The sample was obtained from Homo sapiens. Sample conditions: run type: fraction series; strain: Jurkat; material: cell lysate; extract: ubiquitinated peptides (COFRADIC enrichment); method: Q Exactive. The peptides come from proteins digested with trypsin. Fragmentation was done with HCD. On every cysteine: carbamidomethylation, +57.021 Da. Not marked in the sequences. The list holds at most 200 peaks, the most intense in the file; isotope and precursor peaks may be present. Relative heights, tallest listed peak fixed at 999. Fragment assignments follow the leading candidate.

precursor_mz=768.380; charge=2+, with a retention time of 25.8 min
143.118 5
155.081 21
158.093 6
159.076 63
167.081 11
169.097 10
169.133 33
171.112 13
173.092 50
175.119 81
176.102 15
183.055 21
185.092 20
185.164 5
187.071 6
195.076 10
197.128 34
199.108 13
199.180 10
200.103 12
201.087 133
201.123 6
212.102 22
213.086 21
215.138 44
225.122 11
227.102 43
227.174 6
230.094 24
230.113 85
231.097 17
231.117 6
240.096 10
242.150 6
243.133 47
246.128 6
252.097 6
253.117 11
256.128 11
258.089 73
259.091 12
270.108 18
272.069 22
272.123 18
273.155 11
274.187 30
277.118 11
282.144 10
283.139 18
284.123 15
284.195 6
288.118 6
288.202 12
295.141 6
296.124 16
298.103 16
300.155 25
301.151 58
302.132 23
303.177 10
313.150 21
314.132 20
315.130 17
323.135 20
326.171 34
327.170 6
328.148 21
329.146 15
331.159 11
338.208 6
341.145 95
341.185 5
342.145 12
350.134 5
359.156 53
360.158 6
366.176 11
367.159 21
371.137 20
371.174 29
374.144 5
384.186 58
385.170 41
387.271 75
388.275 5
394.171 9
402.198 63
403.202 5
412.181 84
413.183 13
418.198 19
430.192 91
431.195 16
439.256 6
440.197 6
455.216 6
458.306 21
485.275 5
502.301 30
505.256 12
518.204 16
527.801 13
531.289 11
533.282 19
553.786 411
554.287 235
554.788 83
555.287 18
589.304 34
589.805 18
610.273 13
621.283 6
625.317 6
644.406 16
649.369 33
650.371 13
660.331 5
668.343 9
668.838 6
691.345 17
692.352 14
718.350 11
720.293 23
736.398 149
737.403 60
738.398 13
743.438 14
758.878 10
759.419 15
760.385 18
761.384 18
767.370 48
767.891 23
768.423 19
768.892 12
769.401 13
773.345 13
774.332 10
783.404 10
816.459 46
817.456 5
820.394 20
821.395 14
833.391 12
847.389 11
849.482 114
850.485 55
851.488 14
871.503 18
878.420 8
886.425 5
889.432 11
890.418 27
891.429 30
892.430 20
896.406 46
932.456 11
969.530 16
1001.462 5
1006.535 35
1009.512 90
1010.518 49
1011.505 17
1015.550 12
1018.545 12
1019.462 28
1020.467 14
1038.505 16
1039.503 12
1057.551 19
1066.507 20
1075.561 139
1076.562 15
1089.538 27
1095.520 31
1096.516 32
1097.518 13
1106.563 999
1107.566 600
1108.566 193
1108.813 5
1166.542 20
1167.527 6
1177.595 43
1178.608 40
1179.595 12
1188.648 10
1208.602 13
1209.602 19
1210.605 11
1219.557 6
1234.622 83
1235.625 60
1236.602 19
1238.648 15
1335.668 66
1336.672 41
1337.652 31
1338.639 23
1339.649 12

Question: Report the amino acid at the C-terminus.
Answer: R, that is, arginine.

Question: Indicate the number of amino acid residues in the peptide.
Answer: It contains 14 residues.

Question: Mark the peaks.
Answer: 158.093 -> y1-NH3 | 159.076 -> int. TG | 169.097 -> int. AP | 173.092 -> a2 | 175.119 -> y1 | 201.087 -> b2 | 201.123 -> int. LS | 212.102 -> int. TGA-H2O | 213.086 -> int. Q(deam)T-H2O | 230.094 -> int. PC-CO | 230.113 -> int. TGA | 231.097 -> int. Q(deam)T | 231.117 -> int. TGA isotope | 258.089 -> int. PC | 259.091 -> int. PC isotope | 270.108 -> int. Q(deam)TG-H2O | 274.187 -> y2 | 284.123 -> b3-H2O | 288.118 -> int. Q(deam)TG | 302.132 -> b3 | 331.159 -> a4 | 341.145 -> b4-H2O | 342.145 -> b4-H2O isotope | 350.134 -> int. SFD | 359.156 -> b4 | 360.158 -> b4 isotope | 371.174 -> int. PCL | 387.271 -> y3 | 388.275 -> y3 isotope | 402.198 -> a5 | 403.202 -> a5 isotope | 412.181 -> b5-H2O | 413.183 -> b5-H2O isotope | 430.192 -> b5 | 431.195 -> b5 isotope | 485.275 -> y4-NH3 | 502.301 -> y4 | 505.256 -> y8++ | 553.786 -> y9++ | 554.287 -> y9++ isotope | 554.788 -> y9++ 2nd isotope | 555.287 -> y9++ 3rd isotope | 589.304 -> y10++ | 589.805 -> y10++ isotope | 649.369 -> y5 | 650.371 -> y5 isotope | 668.343 -> y12++ | 668.838 -> y12++ isotope | 736.398 -> y6 | 737.403 -> y6 isotope | 849.482 -> y7 | 850.485 -> y7 isotope | 851.488 -> y7 2nd isotope | 1009.512 -> y8 | 1010.518 -> y8 isotope | 1089.538 -> y9-NH3 | 1106.563 -> y9 | 1107.566 -> y9 isotope | 1108.566 -> y9 2nd isotope | 1177.595 -> y10 | 1178.608 -> y10 isotope | 1234.622 -> y11 | 1235.625 -> y11 isotope | 1335.668 -> y12 | 1336.672 -> y12 isotope

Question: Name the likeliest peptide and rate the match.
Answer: AQ(deam)TGAPCLSFDIVR
Est. probability: 0.99

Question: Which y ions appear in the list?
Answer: y1, y2, y3, y4, y5, y6, y7, y8, y9, y10, y11 and y12.

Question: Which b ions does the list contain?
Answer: b2, b3, b4 and b5.